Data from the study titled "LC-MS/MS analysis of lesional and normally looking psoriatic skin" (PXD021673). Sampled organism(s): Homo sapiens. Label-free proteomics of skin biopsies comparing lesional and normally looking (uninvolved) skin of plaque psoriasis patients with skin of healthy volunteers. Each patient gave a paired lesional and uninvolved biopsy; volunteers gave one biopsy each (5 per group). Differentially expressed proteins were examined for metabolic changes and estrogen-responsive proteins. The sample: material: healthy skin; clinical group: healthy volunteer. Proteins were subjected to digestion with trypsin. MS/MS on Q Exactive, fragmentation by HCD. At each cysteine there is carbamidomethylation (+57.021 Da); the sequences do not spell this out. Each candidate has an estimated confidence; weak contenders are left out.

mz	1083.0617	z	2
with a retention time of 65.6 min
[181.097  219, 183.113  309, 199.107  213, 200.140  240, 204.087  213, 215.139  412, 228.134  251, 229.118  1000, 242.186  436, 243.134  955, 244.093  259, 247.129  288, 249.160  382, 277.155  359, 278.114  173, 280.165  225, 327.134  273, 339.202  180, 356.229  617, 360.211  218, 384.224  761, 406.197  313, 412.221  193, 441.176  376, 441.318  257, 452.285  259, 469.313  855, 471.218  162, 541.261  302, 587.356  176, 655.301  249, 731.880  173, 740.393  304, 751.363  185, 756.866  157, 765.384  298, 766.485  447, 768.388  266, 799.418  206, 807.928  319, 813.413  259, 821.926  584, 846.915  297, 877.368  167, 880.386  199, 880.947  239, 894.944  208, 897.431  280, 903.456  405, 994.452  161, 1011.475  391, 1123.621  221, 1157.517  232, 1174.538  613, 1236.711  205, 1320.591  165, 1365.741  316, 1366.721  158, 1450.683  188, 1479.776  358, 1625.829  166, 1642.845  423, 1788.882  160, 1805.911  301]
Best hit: LKNIPTVNENLENYYLEV 99%
PTMs: none | Chemical formula: C98H153N23O32 | Precursor error: +1.7 ppm | Cleavages seen: 10 of 17 | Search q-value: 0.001 | Neutral mass: 2164.109 Da | Cleavage: one end was not made by the enzyme | Residues the ladder does not order: L1-K2, P5-V7, N8-N10, L11-E12, E17-V18
Interpreted peaks: y2-H2O+ = 229.118, int. LE = 243.134, b4+ = 469.313, b3+ = 356.229, b14++ = 821.926, b7+ = 766.485, b2+ = 242.186, b14+ = 1642.845, int. LE-CO = 215.139, b15++ = 903.456, int. YL-CO = 249.160, int. NYY = 441.176, int. YL = 277.155, b13+ = 1479.776, b12+ = 1365.741, int. YLE = 406.197, b13++ = 740.393, int. PTVNE = 541.261, b15+ = 1805.911, y2+ = 247.129, int. YY = 327.134, b4-NH3+ = 452.285, int. NE = 244.093, b14-NH3++ = 813.413, a4+ = 441.318, int. NI = 228.134, int. PTVNEN = 655.301, int. NI-CO = 200.140, b10+ = 1123.621, int. PT-H2O = 181.097, y3+ = 360.211, int. PT = 199.107, b15-NH3++ = 894.944, int. PTVN = 412.221, b3-NH3+ = 339.202, int. NY = 278.114, b13-NH3++ = 731.880, b14-NH3+ = 1625.829, int. NENL = 471.218, b15-NH3+ = 1788.882